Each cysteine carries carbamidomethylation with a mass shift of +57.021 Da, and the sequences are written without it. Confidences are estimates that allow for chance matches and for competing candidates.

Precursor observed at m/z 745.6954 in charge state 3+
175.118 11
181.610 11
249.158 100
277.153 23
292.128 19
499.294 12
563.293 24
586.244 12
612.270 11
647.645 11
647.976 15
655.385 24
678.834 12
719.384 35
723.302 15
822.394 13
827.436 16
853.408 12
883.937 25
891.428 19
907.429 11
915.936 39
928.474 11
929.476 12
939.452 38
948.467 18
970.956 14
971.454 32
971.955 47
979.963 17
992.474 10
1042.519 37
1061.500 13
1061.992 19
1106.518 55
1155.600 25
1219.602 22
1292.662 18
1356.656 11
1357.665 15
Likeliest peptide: IYQSTTNAHINTGDGVGM[Oxidation]AIR (50%); or IYQSTTNAHINTGDGVGM[Oxidation]ALR (50%)
I/L variants: identical fragment masses.
Neutral mass: 2234.064 Da
Assignments for the first candidate:
mz,ion
175.118,y1
249.158,a2
277.153,b2
292.128,internal-YQ
499.294,y5-CH4SO
563.293,y5
655.385,y7-CH4SO
678.834,y13++
719.384,y7
827.436,y9-CH4SO
883.937,y18-CH4SO++
891.428,y9
907.429,y18-NH3++
915.936,y18++
928.474,y10-CH4SO
929.476,y10-CH4SO M+1
970.956,y19-H2O++
971.454,y19-NH3++
971.955,y19-NH3++ M+1
979.963,y19++
992.474,y10
1042.519,y11-CH4SO
1061.500,y20++
1106.518,y11
1155.600,y12-CH4SO
1219.602,y12
1292.662,y13-CH4SO
1356.656,y13
1357.665,y13 M+1

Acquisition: Peptides were generated by digestion with trypsin. Mass spectrometer: Orbitrap Fusion Lumos. Fragmentation method: HCD.